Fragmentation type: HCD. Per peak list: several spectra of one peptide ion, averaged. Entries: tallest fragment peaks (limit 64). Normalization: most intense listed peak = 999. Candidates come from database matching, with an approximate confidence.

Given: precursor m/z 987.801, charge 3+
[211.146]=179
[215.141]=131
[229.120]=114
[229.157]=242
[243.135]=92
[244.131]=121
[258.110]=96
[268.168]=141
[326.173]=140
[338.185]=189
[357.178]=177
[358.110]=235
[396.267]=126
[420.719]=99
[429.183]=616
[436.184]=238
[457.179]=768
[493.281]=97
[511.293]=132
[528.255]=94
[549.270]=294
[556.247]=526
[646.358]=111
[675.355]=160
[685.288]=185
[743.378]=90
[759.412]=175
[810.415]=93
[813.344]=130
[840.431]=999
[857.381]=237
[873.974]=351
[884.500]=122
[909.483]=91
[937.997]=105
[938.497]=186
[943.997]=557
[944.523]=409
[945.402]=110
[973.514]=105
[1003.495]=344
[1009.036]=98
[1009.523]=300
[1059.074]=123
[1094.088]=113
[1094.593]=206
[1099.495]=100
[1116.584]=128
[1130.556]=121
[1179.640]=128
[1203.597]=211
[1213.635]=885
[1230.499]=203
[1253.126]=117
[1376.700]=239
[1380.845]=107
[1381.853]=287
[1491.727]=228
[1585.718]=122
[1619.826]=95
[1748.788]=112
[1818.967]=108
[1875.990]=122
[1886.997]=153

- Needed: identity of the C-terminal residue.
  Arginine, R.

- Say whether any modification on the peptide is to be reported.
  Yes. What should be reported: cyclisation to pyroglutamate on Q1.

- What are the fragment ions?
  [(840.43, "y6"), (1213.64, "y9"), (457.18, "b4"), (429.18, "a4"), (944.00, "y15++"), (556.25, "b5"), (1003.50, "y7"), (1009.52, "y16++"), (1376.70, "y10"), (358.11, "b3"), (1491.73, "y11"), (1203.60, "y19++"), (338.19, "y2"), (685.29, "b6"), (211.15, "internal PL"), (357.18, "internal VEQ"), (1887.00, "y15"), (268.17, "internal PGL"), (511.29, "internal PGLKD"), (215.14, "internal LE-CO"), (813.34, "b7"), (1116.58, "y8"), (396.27, "internal PGLK"), (1585.72, "b14"), (244.13, "internal KD"), (1130.56, "y18-NH3++"), (1253.13, "y20++"), (229.12, "internal VE"), (1748.79, "b15"), (420.72, "y6++"), (258.11, "internal EQ"), (1619.83, "y12"), (528.26, "a5"), (810.42, "y12++"), (243.14, "internal LE"), (743.38, "y5")]

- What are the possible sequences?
  Q[-17.0265]MDVVEQMMPGLKDYPLYPYLEYR [0.99]

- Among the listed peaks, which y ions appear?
  y2, y5, y6, y7, y8, y9, y10, y11, y12, y15, y16, y19 and y20.

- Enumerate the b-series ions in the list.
  b3, b4, b5, b6, b7, b14 and b15.